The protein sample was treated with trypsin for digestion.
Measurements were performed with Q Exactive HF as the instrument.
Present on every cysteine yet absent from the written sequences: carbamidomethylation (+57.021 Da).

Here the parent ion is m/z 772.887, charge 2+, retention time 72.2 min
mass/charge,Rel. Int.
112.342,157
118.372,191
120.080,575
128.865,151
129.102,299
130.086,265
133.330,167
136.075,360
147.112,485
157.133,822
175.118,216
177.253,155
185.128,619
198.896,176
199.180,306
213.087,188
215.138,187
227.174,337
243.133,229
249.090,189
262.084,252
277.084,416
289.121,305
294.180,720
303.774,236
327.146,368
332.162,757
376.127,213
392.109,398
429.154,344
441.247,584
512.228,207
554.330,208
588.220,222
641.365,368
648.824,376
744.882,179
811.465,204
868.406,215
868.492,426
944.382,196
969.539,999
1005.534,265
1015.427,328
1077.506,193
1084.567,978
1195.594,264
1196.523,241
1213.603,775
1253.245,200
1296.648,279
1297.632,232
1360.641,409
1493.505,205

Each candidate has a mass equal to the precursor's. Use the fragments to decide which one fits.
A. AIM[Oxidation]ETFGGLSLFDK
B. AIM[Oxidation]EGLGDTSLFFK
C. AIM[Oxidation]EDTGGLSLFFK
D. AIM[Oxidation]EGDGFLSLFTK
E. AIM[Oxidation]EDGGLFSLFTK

Choice C, AIM[Oxidation]EDTGGLSLFFK.

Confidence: almost certain, 99%
Assignments: 120.08 = Imm-F, 129.10 = y1-H2O, 130.09 = y1-NH3, 147.11 = y1, 157.13 = a2, 185.13 = b2, 249.09 = internal-M[Oxidation]E-CO, 277.08 = internal-M[Oxidation]E, 294.18 = y2, 332.16 = b3, 392.11 = internal-M[Oxidation]ED, 441.25 = y3, 554.33 = y4, 641.37 = y5, 811.47 = y7, 868.49 = y8, 969.54 = y9, 1084.57 = y10, 1195.59 = y11-H2O, 1213.60 = y11, 1296.65 = y12-CH4SO, 1360.64 = y12